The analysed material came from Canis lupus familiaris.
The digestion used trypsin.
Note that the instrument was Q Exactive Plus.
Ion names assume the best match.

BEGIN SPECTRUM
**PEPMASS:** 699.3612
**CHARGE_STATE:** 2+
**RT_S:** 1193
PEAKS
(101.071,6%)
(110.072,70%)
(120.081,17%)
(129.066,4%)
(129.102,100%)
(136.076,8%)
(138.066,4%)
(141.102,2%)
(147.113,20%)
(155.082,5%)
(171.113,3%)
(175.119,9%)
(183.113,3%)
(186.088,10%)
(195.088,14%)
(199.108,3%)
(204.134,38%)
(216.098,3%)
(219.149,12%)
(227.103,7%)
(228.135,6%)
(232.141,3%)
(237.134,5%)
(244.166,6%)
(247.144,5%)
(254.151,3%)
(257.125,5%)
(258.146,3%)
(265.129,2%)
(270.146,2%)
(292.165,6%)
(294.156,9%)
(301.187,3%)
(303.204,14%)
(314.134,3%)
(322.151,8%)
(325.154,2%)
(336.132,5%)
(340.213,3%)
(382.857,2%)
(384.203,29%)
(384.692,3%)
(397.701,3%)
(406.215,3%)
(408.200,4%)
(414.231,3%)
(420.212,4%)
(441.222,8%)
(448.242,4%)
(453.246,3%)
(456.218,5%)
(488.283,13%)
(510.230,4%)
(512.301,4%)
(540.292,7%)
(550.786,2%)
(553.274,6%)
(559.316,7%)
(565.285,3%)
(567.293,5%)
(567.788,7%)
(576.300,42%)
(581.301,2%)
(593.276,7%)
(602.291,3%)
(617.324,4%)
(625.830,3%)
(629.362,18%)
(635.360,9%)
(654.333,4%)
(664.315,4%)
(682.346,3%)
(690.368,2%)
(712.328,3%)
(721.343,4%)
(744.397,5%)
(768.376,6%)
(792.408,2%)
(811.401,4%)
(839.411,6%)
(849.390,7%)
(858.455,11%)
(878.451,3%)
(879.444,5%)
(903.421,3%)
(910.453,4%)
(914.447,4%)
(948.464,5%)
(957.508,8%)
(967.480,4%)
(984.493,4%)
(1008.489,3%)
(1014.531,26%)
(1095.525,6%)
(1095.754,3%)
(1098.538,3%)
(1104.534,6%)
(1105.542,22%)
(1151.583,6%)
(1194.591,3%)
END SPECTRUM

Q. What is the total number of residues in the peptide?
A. 14 residues long.

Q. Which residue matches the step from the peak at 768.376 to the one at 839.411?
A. The gap equals 71.035 and corresponds to alanine (A), which has a residue mass of 71.037.

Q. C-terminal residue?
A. Residue: lysine (K).

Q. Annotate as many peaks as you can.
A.
- y1 +K, 147.113
- y2 +G, 204.134
- y3 +V, 303.204
- y5 +GQ, 488.283
- y6 +A, 559.316
- y8 +NA, 744.397
- y9 +N, 858.455
- y10 +V, 957.508
- y11 +G, 1014.531
- y12 +H, 1151.583
- y12^2, 576.300
- y13^2 +V, 625.830
- b2 +FV, 247.144
- b3 +H, 384.203
- b4 +G, 441.222
- b5 +V, 540.292
- b6 +N, 654.333
- b7 +N, 768.376
- b7^2, 384.692
- b8 +A, 839.411
- b8^2, 420.212
- b9 +A, 910.453
- b10 +G, 967.480
- b11 +Q, 1095.525
- b12 +V, 1194.591
- y1-H2O, 129.102
- y4-NH3, 414.231
- y12-NH3^2, 567.788
- y13-NH3^2, 617.324
- a2, 219.149
- a5, 512.301
- prec-H2O^2, 690.368
- int. AG, 129.066
- int. NA, 186.088
- int. HG, 195.088
- int. QV, 228.135
- int. VH, 237.134
- int. NAA, 257.125
- int. VHG, 294.156
- int. HGVN, 408.200
- imm(Q), 101.071
- imm(H), 110.072
- imm(F), 120.081

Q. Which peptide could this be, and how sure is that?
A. FVHGVNNAAGQVGK
Conf.: 0.90

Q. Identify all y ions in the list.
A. y1, y2, y3, y5, y6, y8, y9, y10, y11, y12 and y13.

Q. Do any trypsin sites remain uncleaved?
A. None were missed.

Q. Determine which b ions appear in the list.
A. b2, b3, b4, b5, b6, b7, b8, b9, b10, b11 and b12.

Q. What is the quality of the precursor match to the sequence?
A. The calculated m/z equals 699.3678; accordingly, the error equals -9.5 ppm.